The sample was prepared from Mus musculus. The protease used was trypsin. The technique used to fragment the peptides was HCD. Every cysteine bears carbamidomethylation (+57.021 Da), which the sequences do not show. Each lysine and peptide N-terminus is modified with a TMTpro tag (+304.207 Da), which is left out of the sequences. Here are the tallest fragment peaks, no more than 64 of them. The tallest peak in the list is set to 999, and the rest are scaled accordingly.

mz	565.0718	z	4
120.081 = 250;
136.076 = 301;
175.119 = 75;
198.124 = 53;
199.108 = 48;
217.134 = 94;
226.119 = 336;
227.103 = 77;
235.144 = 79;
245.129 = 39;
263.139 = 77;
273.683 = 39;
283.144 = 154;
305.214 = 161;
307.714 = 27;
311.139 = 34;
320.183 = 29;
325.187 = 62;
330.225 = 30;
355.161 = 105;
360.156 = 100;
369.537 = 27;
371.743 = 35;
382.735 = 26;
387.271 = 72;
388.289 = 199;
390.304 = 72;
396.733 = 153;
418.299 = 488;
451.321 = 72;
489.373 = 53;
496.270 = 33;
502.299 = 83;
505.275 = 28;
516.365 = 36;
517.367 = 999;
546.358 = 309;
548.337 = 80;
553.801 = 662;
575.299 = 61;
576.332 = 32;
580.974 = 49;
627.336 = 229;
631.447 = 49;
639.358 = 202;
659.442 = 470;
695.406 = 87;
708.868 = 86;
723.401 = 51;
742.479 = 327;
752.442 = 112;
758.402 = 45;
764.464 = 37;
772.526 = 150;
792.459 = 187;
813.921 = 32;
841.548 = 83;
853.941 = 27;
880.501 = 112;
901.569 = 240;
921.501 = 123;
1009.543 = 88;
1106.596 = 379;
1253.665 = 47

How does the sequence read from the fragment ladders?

Precursor at m/z 565.0718 and 4+, hence neutral mass 2256.258 Da.

The y ladder begins at 19.018 (water plus a proton) and is read from the C-terminus:
y1 175.119: +156.101 = R
y3 387.271: +212.152 = perhaps L/I + V (order unknown)
y4 502.299: +115.028 = D
y5 639.358: +137.059 = H
y6 752.442: +113.084 = L/I
y7 880.501: +128.059 = Q
y8 1009.543: +129.042 = E
y9 1106.596: +97.053 = P
y10 1253.665: +147.069 = F
How far from the last y ion to MH+? 1003.60 = unidentified residues

Stepping through the b ions from the N-terminus, beginning from a proton (1.007):
b1 418.299: +417.292 = L/I with the terminal +304.21
b2 517.367: +99.068 = V
b4 742.479: +225.112 = perhaps P + Q (order unknown)
b5 841.548: +99.069 = V

The complement of y 1253.665 lies 163.06 from b 841.548: Y

Sequence with mass gaps: LV[gap 225.112]VYFPEQLHD[gap 212.152]R. Mass does not tell L from I, so L stands for either.

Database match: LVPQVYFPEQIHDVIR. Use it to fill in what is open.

225.112 = PQ (calculated 225.111)
212.152 = VI (calculated 212.152)
Calculated mass 2256.259 Da; observed 2256.258 Da.

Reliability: 99%
Fragment annotation: 517.367 = b2 | 553.801 = y9++ | 418.299 = b1 | 1106.596 = y9 | 226.119 = int(PQ) | 742.479 = b4 | 136.076 = Imm-Y | 120.081 = Imm-F | 627.336 = y10++ | 639.358 = y5 | 305.214 = cleaved tag | 283.144 = int(YF-CO) | 752.442 = y6 | 880.501 = y7 | 355.161 = int(PEQ) | 217.134 = int(FP-CO) | 1009.543 = y8 | 708.868 = y11++ | 841.548 = b5 | 502.299 = y4 | 235.144 = int(VY-CO) | 263.139 = int(VY) | 227.103 = int(PE) | 175.119 = y1 | 387.271 = y3 | 390.304 = a1 | 325.187 = int(VPQ) | 489.373 = a2 | 198.124 = int(PQ-CO) | 580.974 = y14+++ | 199.108 = int(PE-CO) | 1253.665 = y10 | 758.402 = y12++ | 245.129 = int(FP) | 311.139 = int(YF) | 496.270 = y8-H2O++ | 813.921 = y13-NH3++ | 320.183 = y5++ | 505.275 = y8++ | 369.537 = y9+++